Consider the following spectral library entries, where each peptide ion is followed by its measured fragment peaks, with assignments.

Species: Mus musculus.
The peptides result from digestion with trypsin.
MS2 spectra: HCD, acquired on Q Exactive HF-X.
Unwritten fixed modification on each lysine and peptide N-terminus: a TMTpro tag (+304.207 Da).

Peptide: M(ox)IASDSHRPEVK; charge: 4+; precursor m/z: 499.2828
110.0718 Th, 33 "imm. H"
112.0876 Th, 5 "imm. R-NH3"
120.0812 Th, 3
136.0714 Th, 5
136.0761 Th, 9
147.1133 Th, 5
158.0929 Th, 2
175.1192 Th, 13
180.6318 Th, 20
183.1498 Th, 4
185.0927 Th, 4
211.7056 Th, 12
226.6289 Th, 14
230.1708 Th, 5
233.1807 Th, 5
237.1742 Th, 15
256.0928 Th, 3
269.1734 Th, 10
277.1416 Th, 2
278.1283 Th, 4
294.6934 Th, 2
302.6577 Th, 3
305.2140 Th, 26 "cleaved tag"
308.1939 Th, 7
322.1920 Th, 5
322.2413 Th, 6
323.2247 Th, 7
360.2580 Th, 6
362.2358 Th, 7
386.2331 Th, 3 "y_7^3+"
386.5660 Th, 5
388.2518 Th, 28
388.2881 Th, 2
440.2848 Th, 5
442.7590 Th, 16
451.2511 Th, 2
451.3206 Th, 23 "y_1"
452.2506 Th, 100 "b_1"
466.7975 Th, 4 "y_5^2+"
467.7585 Th, 4
471.3006 Th, 10
473.3433 Th, 3
478.5936 Th, 3
490.2537 Th, 44
501.3365 Th, 12 "b_2-CH4SO"
535.3271 Th, 8 "y_6^2+"
537.3409 Th, 9 "a_2"
548.3744 Th, 3
550.3909 Th, 5 "y_2"
565.3356 Th, 38 "b_2"
566.2324 Th, 3
569.8395 Th, 3 "y_7-H2O^2+"
572.3751 Th, 5 "b_3-CH4SO"
578.8425 Th, 33 "y_7^2+"
583.2582 Th, 6
587.3459 Th, 3
588.3801 Th, 3
611.3651 Th, 3
612.0290 Th, 2
636.3546 Th, 15 "y_8^2+"
653.3304 Th, 3
658.2659 Th, 3
667.8553 Th, 3
668.3533 Th, 6
670.8658 Th, 4 "y_9-H2O^2+"
679.8718 Th, 56 "y_9^2+"
685.4338 Th, 3
700.4249 Th, 4
706.8865 Th, 3
715.3901 Th, 17 "y_10^2+"
776.4850 Th, 17 "y_4"
786.4556 Th, 5
787.4569 Th, 11
809.3557 Th, 4
819.3615 Th, 6
820.3634 Th, 7
822.3786 Th, 4
823.3740 Th, 6
825.3818 Th, 6
837.3740 Th, 5
841.3847 Th, 4
884.5103 Th, 5
994.5430 Th, 4
995.5433 Th, 7
997.5425 Th, 4
1000.5485 Th, 3
1002.5606 Th, 3
1112.5699 Th, 4
1115.5814 Th, 3
1174.5609 Th, 4
1179.5812 Th, 3
1182.5848 Th, 2
1184.5894 Th, 3
1196.6041 Th, 8
1197.6016 Th, 12
1201.6112 Th, 5
1202.6128 Th, 9
1204.6199 Th, 5
1269.6373 Th, 4
1273.6495 Th, 3
P(correct): 99%